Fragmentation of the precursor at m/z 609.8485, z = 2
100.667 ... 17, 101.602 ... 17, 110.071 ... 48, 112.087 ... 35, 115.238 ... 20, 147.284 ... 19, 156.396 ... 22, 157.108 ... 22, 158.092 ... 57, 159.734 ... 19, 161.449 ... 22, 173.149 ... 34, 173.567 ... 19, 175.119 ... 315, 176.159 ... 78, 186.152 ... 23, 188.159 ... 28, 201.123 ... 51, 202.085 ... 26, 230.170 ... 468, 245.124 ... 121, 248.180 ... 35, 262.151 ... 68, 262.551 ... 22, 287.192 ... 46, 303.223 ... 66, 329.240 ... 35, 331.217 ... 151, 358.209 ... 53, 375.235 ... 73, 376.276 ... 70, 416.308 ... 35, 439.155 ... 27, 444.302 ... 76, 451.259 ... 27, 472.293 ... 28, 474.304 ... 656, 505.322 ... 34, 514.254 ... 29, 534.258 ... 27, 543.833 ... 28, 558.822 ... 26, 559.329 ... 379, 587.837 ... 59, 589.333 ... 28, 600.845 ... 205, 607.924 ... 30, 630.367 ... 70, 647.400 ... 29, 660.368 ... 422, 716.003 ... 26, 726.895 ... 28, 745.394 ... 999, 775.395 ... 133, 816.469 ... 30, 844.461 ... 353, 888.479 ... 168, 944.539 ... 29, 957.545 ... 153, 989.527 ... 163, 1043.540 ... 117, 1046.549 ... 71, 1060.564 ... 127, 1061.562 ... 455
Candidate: (tmt)-TIDADVLSR
Est. probability: 99%
Other candidates: none found
Modifications: a TMT 6/10/11-plex tag on the N-terminus; Chemical formula: C49[13C]4H92N13[15N]O18; Theoretical neutral mass: 1217.6819 Da; Mass error: +0.5 ppm; Share of listed intensity explained: 73%; Backbone bonds with an ion: 8 of 8; Organism: Canis lupus; Stretches of unproven order: none
Peak assignments:
100.667 ... 17 = unknown, 101.602 ... 17 = unknown, 110.071 ... 48 = unknown, 112.087 ... 35 = immonium R-NH3, 115.238 ... 20 = unknown, 147.284 ... 19 = unknown, 156.396 ... 22 = unknown, 157.108 ... 22 = y1-H2O, 158.092 ... 57 = y1-NH3, 159.734 ... 19 = unknown, 161.449 ... 22 = unknown, 173.149 ... 34 = unknown, 173.567 ... 19 = unknown, 175.119 ... 315 = y1, 176.159 ... 78 = unknown, 186.152 ... 23 = unknown, 188.159 ... 28 = unknown, 201.123 ... 51 = int. LS, 202.085 ... 26 = unknown, 230.170 ... 468 = cleaved tag, 245.124 ... 121 = y2-NH3, 248.180 ... 35 = unknown, 262.151 ... 68 = y2, 262.551 ... 22 = unknown, 287.192 ... 46 = unknown, 303.223 ... 66 = a1, 329.240 ... 35 = unknown, 331.217 ... 151 = b1, 358.209 ... 53 = y3-NH3, 375.235 ... 73 = y3, 376.276 ... 70 = unknown, 416.308 ... 35 = a2, 439.155 ... 27 = unknown, 444.302 ... 76 = b2, 451.259 ... 27 = unknown, 472.293 ... 28 = unknown, 474.304 ... 656 = y4, 505.322 ... 34 = unknown, 514.254 ... 29 = unknown, 534.258 ... 27 = unknown, 543.833 ... 28 = unknown, 558.822 ... 26 = unknown, 559.329 ... 379 = b3, 587.837 ... 59 = unknown, 589.333 ... 28 = y5, 600.845 ... 205 = p-H2O^2+, 607.924 ... 30 = unknown, 630.367 ... 70 = b4, 647.400 ... 29 = unknown, 660.368 ... 422 = y6, 716.003 ... 26 = unknown, 726.895 ... 28 = unknown, 745.394 ... 999 = b5, 775.395 ... 133 = y7, 816.469 ... 30 = a6, 844.461 ... 353 = b6, 888.479 ... 168 = y8, 944.539 ... 29 = unknown, 957.545 ... 153 = b7, 989.527 ... 163 = unknown, 1043.540 ... 117 = unknown, 1046.549 ... 71 = unknown, 1060.564 ... 127 = unknown, 1061.562 ... 455 = unknown

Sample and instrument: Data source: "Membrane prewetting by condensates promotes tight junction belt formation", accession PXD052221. The sample originates from Canis lupus familiaris. Conditions of this sample: strain: MDCK-II. The digesting enzyme was trypsin. Note that the instrument was Orbitrap Fusion Lumos.